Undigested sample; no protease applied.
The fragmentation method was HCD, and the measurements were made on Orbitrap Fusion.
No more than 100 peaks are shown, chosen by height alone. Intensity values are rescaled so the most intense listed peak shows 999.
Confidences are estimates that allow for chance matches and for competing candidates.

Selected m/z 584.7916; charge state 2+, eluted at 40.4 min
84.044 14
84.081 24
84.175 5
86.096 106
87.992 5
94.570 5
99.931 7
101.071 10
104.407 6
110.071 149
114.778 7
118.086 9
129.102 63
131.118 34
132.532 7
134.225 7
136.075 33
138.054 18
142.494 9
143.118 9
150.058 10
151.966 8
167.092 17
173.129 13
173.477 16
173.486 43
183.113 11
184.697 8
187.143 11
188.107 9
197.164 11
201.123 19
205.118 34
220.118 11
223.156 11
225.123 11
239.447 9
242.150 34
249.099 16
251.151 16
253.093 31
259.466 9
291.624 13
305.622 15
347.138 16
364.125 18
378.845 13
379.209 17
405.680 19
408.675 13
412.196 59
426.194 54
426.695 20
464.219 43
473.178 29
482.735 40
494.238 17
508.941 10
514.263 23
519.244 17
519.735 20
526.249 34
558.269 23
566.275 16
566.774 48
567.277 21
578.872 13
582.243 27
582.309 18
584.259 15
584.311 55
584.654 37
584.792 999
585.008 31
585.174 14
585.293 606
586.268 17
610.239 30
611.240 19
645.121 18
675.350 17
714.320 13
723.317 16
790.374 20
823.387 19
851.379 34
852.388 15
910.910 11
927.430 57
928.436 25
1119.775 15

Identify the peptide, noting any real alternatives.
- LQHDYGHLSV: 99%

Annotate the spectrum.
118.086 [y1+], 205.118 [y2+], 675.350 [y6+], 790.374 [y7+], 927.430 [y8+], 464.219 [y8++], 242.150 [b2+], 379.209 [b3+], 494.238 [b4+], 714.320 [b6+], 851.379 [b7+], 426.194 [b7++], 482.735 [b8++], 526.249 [b9++], 519.244 [y9-H2O++], 519.735 [y9-NH3++], 225.123 [b2-NH3+], 823.387 [a7+], 584.792 [precursor++], 173.129 [internal LS-CO], 183.113 [internal LS-H2O], 201.123 [internal LS], 223.156 [internal HL-CO], 251.151 [internal HL], 253.093 [internal HD], 473.178 [internal HDYG], 84.044 [immonium Q-NH3], 86.096 [immonium L/I], 101.071 [immonium Q], 110.071 [immonium H], 136.075 [immonium Y], 426.695 [b7++ iso1], 585.293 [precursor++ iso1], 852.388 [b7+ iso1], 928.436 [y8+ iso1]

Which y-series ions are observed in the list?
y1, y2, y6, y7 and y8.

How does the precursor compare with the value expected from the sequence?
Against the calculated m/z of 584.7909, the error is +1.2 ppm.